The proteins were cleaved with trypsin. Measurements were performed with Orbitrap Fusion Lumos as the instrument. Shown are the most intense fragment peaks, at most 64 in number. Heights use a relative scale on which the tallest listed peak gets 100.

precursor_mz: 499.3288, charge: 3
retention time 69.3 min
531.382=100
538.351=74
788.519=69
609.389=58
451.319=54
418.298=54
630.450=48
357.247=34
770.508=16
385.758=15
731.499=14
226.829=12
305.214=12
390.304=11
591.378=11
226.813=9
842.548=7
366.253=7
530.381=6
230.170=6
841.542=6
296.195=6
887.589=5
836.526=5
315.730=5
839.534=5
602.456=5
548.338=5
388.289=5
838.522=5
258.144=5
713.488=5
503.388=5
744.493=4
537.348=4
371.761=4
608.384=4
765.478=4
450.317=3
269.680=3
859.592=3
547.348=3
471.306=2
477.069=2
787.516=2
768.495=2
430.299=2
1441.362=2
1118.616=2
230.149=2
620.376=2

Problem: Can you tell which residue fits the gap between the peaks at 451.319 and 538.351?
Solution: The match is serine (S): gap 87.032, residue mass 87.032.

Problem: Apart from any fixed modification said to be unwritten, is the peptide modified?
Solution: Yes, namely a TMTpro tag on the N-terminus and a TMTpro tag on K9.

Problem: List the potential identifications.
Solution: (+304.21)-ILVTGVASK(+304.21)
Probability: 99%

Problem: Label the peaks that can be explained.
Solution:
451.319  y1
538.351  y2
269.680  y2++
609.389  y3
765.478  y5
418.298  b1
531.382  b2
630.450  b3
731.499  b4
788.519  b5
887.589  b6
591.378  y3-H2O
296.195  y3-H2O++
713.488  b4-H2O
770.508  b5-H2O
390.304  a1
503.388  a2
602.456  a3
859.592  a6
258.144  int. VTG
305.214  whole tag

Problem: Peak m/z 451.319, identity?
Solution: It is y1 at m/z 451.319: the last residue (K), charge 1+.

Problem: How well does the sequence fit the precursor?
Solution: A theoretical m/z of 499.3283 puts the error at +1.0 ppm.